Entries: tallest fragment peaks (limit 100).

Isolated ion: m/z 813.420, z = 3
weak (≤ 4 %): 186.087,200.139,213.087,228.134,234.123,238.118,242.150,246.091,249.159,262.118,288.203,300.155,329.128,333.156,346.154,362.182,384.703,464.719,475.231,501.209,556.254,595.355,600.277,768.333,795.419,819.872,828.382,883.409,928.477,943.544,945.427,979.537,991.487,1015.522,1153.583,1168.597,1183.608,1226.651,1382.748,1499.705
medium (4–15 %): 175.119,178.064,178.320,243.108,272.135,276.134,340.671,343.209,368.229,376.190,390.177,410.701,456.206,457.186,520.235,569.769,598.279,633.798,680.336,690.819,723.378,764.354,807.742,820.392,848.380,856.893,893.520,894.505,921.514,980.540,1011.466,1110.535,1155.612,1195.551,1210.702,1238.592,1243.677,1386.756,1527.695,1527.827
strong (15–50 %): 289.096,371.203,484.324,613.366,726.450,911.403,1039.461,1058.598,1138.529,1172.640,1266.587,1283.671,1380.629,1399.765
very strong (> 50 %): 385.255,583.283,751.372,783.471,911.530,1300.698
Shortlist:
1. RDVPDPAC[+57.0215]QVGANFQGIEVPLR, 90%
PTMs: carbamidomethylation on C8; Formula: C105H168N32O33S; Matched intensity: 91%; Bond coverage: 19 of 21; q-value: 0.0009; Measured neutral mass: 2437.238 Da; Cleavage: one end was not made by the enzyme
Peak labels: y1 175.119 | y2 288.203 | y3 385.255 | y4 484.324 | y5 613.366 | y6 726.450 | y7 783.471 | y8 911.530 | y9 1058.598 | y10 1172.640 | y11 1243.677 | y12 1300.698 | y13 1399.765 | y14 1527.827 | y17^2+ 928.477 | b2 272.135 | b3 371.203 | b5 583.283 | b6 680.336 | b6^2+ 340.671 | b7 751.372 | b7^2+ 376.190 | b8 911.403 | b8^2+ 456.206 | b9 1039.461 | b9^2+ 520.235 | b10 1138.529 | b10^2+ 569.769 | b11 1195.551 | b11^2+ 598.279 | b12 1266.587 | b12^2+ 633.798 | b13 1380.629 | b13^2+ 690.819 | b14 1527.695 | b14^2+ 764.354 | b15^2+ 828.382 | b16^2+ 856.893 | y3-NH3 368.229 | y5-H2O 595.355 | y8-H2O 893.520 | y8-NH3 894.505 | y10-NH3 1155.612 | y11-NH3 1226.651 | y12-NH3 1283.671 | y13-NH3 1382.748 | b15-NH3^2+ 819.872 | b16-NH3^2+ 848.380 | a3 343.209 | a7 723.378 | a8 883.409 | a9 1011.466 | a10 1110.535 | a12 1238.592 | a14 1499.705 | p-NH3^3+ 807.742 | internal-AN 186.087 | internal-QV-CO 200.139 | internal-PD 213.087 | internal-QV 228.134 | internal-NF-CO 234.123 | internal-GAN 243.108 | internal-NF 262.118 | internal-FQ 276.134 | internal-C[+57.0215]Q 289.096 | internal-GIE 300.155 | internal-PAC[+57.0215] 329.128 | internal-ANF 333.156 | internal-NFQ 390.177 | internal-PAC[+57.0215]Q 457.186 | internal-PAC[+57.0215]QV 556.254

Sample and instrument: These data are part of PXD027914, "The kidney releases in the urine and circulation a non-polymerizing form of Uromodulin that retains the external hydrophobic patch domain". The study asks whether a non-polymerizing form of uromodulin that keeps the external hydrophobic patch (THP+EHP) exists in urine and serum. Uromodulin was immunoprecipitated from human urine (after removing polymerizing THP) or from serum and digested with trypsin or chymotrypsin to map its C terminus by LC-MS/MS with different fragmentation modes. Proteins were subjected to digestion with trypsin. MS/MS fragmentation: HCD.